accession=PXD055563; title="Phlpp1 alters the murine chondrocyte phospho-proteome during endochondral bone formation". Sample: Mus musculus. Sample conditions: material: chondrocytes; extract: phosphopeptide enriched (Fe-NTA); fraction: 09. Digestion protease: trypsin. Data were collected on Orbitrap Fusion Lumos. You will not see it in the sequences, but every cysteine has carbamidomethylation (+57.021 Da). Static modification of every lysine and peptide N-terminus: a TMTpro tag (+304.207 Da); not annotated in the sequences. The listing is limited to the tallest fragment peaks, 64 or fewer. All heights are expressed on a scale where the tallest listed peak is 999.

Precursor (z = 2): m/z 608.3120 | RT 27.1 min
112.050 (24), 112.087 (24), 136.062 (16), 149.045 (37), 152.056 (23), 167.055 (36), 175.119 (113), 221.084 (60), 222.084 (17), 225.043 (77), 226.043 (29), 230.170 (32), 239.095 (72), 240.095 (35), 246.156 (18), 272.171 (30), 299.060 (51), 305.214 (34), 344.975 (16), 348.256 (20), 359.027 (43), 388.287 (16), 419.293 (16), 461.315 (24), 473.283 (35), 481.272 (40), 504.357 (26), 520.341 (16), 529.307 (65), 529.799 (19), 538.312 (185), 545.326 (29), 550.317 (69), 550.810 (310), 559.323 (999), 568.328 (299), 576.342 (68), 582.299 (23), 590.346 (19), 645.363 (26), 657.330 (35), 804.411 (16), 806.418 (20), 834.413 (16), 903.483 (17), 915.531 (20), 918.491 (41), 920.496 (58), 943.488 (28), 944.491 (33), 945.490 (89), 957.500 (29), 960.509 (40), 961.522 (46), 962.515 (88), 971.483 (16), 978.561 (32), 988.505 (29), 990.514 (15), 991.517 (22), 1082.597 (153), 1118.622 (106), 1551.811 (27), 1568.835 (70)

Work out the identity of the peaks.
ion	m/z
y1 +R	175.119
y2 +A	246.156
y4 +LN	473.283
b1 +R	461.315
b2 +D	576.342
y6-H3PO4	657.330
b3-H3PO4	645.363
prec-H3PO4²⁺	559.323
immonium R-NH3	112.087
whole tag	305.214

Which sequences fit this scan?
RDS[+79.9663]LNAR (0.98)

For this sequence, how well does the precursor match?
From the calculated m/z, 608.3119, an error of +0.1 ppm follows.